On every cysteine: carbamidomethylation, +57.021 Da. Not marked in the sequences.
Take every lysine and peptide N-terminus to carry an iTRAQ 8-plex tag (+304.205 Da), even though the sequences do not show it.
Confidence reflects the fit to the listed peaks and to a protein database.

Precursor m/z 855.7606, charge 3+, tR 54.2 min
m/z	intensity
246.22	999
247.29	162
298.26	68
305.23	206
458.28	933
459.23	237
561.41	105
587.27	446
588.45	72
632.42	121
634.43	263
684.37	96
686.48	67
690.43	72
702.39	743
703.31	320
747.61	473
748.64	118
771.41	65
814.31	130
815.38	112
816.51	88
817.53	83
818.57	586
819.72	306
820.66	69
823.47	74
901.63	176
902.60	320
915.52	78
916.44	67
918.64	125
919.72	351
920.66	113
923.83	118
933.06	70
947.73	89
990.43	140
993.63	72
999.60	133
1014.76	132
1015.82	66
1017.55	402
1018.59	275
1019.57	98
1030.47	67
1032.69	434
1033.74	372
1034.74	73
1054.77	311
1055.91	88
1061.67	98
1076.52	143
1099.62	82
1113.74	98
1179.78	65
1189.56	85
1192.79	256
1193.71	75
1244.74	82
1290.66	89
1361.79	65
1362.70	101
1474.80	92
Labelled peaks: {"246.22": "y2 +AR", "458.28": "y4 +PD", "587.27": "y5 +E", "702.39": "y6 +D", "902.60": "y8 +SL", "1017.55": "y9 +D", "1244.74": "y11 +NL", "634.43": "b3 +ESI", "747.61": "b4 +I", "818.57": "b5 +A", "919.72": "b6 +T", "1032.69": "b7 +L", "1192.79": "b8 +C", "990.43": "b15(2+)", "1054.77": "b16(2+) +E", "684.37": "y6-H2O", "999.60": "y9-H2O", "901.63": "b6-H2O", "823.47": "b12-H2O(2+)", "923.83": "b14-H2O(2+)", "1014.76": "b7-H2O or y18-NH3(2+)", "459.23": "y4 iso1", "588.45": "y5 iso1", "703.31": "y6 iso1", "748.64": "b4 iso1", "819.72": "b5 iso1", "920.66": "b6 iso1", "1018.59": "y9 iso1", "1193.71": "b8 iso1"}
Proposed peptides: {"ESIIATLCENLDSLDEPDAR": "99%"}
Modifications: only the fixed ones
Molecular formula: C100[13C]7H177N28[15N]O41S
Calculated monoisotopic mass: 2564.2583 Da
Precursor error: +0.7 ppm
Share of listed intensity explained: 72%
Bonds covered: 13 of 19
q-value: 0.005
Protein match: AP-2 complex subunit beta (Ap2b1, P62944)
Protein positions: 426-445
Precursor neutral mass: 2564.260 Da

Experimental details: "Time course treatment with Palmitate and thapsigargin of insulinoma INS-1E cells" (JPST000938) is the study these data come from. Species of origin: Rattus rattus. enzyme=trypsin. MS2 spectra: CID, acquired on LTQ Orbitrap Velos. Fragment m/z values are accurate only to about 0.5.